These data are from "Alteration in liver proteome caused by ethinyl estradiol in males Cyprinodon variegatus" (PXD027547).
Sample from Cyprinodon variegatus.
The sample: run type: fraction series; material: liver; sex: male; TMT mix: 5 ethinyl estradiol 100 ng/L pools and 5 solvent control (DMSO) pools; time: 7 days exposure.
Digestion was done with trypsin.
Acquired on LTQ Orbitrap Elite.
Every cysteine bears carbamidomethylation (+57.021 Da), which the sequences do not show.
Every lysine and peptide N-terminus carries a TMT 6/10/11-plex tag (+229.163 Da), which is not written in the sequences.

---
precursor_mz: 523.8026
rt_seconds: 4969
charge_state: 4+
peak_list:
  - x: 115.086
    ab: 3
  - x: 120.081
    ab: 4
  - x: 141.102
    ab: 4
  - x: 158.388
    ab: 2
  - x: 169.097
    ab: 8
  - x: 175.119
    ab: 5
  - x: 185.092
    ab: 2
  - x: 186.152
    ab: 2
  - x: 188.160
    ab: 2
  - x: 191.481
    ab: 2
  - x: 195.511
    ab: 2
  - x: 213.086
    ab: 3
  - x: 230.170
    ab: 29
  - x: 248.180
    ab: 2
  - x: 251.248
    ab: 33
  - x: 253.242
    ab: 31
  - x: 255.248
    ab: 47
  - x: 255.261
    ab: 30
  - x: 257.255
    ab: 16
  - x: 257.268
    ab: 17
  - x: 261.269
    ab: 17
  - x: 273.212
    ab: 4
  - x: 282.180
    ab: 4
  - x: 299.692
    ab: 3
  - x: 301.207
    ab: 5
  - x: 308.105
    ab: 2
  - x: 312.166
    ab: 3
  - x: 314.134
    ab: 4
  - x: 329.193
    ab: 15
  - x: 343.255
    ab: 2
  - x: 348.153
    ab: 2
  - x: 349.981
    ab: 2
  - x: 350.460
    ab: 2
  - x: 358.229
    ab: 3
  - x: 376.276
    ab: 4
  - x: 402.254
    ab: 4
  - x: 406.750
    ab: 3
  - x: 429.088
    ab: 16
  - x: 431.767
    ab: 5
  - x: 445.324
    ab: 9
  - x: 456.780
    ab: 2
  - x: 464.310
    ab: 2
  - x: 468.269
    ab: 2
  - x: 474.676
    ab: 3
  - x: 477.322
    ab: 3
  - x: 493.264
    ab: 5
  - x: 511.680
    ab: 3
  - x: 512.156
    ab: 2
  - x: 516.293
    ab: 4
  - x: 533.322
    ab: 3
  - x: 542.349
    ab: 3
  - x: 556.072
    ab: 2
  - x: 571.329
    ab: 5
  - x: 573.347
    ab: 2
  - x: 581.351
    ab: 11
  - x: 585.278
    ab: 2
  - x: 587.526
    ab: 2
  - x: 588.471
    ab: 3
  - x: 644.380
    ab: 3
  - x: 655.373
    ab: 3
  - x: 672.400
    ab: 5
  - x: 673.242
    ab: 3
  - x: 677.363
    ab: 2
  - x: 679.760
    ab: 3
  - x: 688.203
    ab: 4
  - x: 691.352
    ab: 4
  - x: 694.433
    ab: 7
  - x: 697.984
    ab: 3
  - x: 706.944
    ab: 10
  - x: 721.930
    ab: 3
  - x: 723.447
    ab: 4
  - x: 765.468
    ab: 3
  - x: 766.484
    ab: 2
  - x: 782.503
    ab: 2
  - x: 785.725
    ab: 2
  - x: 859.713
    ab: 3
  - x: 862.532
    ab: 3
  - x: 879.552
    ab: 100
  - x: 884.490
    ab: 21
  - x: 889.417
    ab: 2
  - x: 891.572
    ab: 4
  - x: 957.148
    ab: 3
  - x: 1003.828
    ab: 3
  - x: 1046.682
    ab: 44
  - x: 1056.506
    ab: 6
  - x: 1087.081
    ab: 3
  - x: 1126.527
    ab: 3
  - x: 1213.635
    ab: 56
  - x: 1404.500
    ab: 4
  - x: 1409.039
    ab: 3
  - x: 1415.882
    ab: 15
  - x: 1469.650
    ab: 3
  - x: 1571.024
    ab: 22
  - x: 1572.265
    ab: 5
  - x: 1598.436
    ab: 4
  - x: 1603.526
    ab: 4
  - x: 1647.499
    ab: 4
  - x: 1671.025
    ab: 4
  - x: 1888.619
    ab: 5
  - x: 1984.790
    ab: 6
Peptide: ATNRPDTLDPALLRPGR [almost certain, 99%]
Molecular formula: C87[13C]4H155N28[15N]O27
Monoisotopic mass: 2091.1752 Da
Precursor mass error: +2.9 ppm
Matched intensity: 35%
Source protein: 26S proteasome regulatory subunit 10B (A0A3Q2GMW3)
Position in protein: 278-294
Precursor neutral mass: 2091.181 Da
Peptide ends: one end was not made by the enzyme
Identified fragments: 175.119 = y1, 329.193 = y3, 299.692 = y5^2, 782.503 = y7, 879.552 = y8, 301.207 = b1, 402.254 = b2, 516.293 = b3, 672.400 = b4, 493.264 = b7^2, 1213.635 = b9, 312.166 = y3-17, 468.269 = y4-17, 581.351 = y5-17, 694.433 = y6-17, 765.468 = y7-17, 862.532 = y8-17, 431.767 = y8-17^2, 655.373 = b4-17, 273.212 = a1, 282.180 = internal PAL, 314.134 = internal PDT, 230.170 = tag ion